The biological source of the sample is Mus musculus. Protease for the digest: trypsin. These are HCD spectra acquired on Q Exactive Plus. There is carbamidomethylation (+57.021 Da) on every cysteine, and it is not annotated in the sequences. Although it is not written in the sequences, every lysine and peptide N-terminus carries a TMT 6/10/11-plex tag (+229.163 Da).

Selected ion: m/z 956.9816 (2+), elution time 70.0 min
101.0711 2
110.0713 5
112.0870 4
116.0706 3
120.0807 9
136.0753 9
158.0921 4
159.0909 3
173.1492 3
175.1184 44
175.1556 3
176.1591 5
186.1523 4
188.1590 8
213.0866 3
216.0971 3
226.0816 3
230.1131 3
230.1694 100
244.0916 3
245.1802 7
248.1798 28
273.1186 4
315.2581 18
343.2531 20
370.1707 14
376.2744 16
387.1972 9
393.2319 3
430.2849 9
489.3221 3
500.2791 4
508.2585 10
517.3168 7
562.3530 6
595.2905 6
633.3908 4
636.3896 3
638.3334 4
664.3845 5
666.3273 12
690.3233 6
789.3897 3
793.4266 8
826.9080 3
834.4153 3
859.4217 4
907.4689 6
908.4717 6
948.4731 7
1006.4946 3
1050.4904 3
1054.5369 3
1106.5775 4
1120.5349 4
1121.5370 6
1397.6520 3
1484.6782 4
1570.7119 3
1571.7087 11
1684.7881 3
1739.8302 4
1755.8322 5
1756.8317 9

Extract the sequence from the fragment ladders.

Precursor: m/z 956.9816; charge: 2+; neutral mass: 1911.949 Da.

y series | from C-terminus | start H2O + H+ (19.018):
y1 175.1184: +156.1006 = R
y3 387.1972: +212.0788 = a gap that fits D + P (order open)
y4 500.2791: +113.0819 = L/I
y? 859.4217: +359.1426 = residues not identified by this step
y? 1006.4946: +147.0729 = F
y? 1120.5349: +114.0403 = N
y? 1570.7119: +450.1770 = residues not identified by this step
From: last y ion; to: whole peptide (MH+); difference: 342.24 = L/I with the terminal +229.16

The b series is read from the N-terminus and starts from a proton (1.007):
b1 343.2531: +342.2458 = L/I with the terminal +229.16
b2 430.2849: +87.0318 = S
b3 517.3168: +87.0319 = S
b4 664.3845: +147.0677 = F
b5 793.4266: +129.0421 = E
b6 907.4689: +114.0423 = N
b7 1054.5369: +147.0680 = F

Sequence with mass gaps: LSSFENF{359.1426}L{212.0788}R. Mass does not tell L from I, so L stands for either.

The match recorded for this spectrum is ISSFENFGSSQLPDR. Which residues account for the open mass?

359.1426 Da is GSSQ, whose residues add up to 359.144.
212.0788 Da is PD, whose residues add up to 212.080.
Peptide mass: 1911.953 Da (calculated).

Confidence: very strong, 99%
Explained peaks:
101.0711 → immonium Q
112.0870 → immonium R-NH3
120.0807 → immonium F
158.0921 → y1-NH3
175.1184 → y1
230.1694 → tag ion
273.1186 → y2-NH3
315.2581 → a1
343.2531 → b1
370.1707 → y3-NH3
387.1972 → y3
430.2849 → b2
489.3221 → a3
500.2791 → y4
517.3168 → b3
636.3896 → a4
664.3845 → b4
793.4266 → b5
859.4217 → y8
907.4689 → b6
908.4717 → b6 M+1
948.4731 → prec-NH3++
1006.4946 → y9
1054.5369 → b7
1120.5349 → y10
1570.7119 → y14